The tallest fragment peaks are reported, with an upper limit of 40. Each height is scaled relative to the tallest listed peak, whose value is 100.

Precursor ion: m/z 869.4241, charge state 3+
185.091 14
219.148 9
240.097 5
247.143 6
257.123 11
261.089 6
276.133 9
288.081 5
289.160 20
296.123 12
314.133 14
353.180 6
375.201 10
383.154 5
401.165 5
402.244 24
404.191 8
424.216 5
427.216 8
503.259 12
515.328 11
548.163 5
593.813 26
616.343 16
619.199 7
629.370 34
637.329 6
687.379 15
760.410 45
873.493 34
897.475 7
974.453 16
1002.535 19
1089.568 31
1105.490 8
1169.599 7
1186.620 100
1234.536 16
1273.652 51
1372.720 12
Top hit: VFQQLAGDDMEVSPSELMNILNR (secure)
Modified residues: none; Molecular formula: C111H180N30O38S2; Intensity explained: 94%; Backbone bonds with an ion: 18 of 22; Source protein: Calpain small 1a (capns1a, U5YQT2); Protein positions: 52-74; Taxon: Sparus aurata; Observed mass: 2605.250 Da; Order not shown by the fragments: V1-F2, G7-D9, N22-R23
Explained peaks:
ion	m/z
y10	1186.620
y11	1273.652
y6	760.410
y5	629.370
y7	873.493
y9	1089.568
y10(2+)	593.813
y3	402.244
y2	289.160
y8	1002.535
b5	616.343
b11	1234.536
b9	974.453
b6	687.379
int. SP	185.091
int. PSE	314.133
int. PSE-H2O	296.123
b4	503.259
y12	1372.720
int. QQ	257.123
y4	515.328
b3	375.201
int. FQ	276.133
a2	219.148
int. PSEL	427.216
int. FQQ	404.191
b10	1105.490
y10-NH3	1169.599
int. ME	261.089
b2	247.143
y11(2+)	637.329
int. SPSE	401.165
int. GDD	288.081

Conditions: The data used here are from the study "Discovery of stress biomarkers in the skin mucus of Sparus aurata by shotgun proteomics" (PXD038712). Derived from Sparus aurata. Conditions of this sample: material: skin mucus; treatment: hypoxia. Peptides were generated by digestion with trypsin. The peptides were measured on Q Exactive.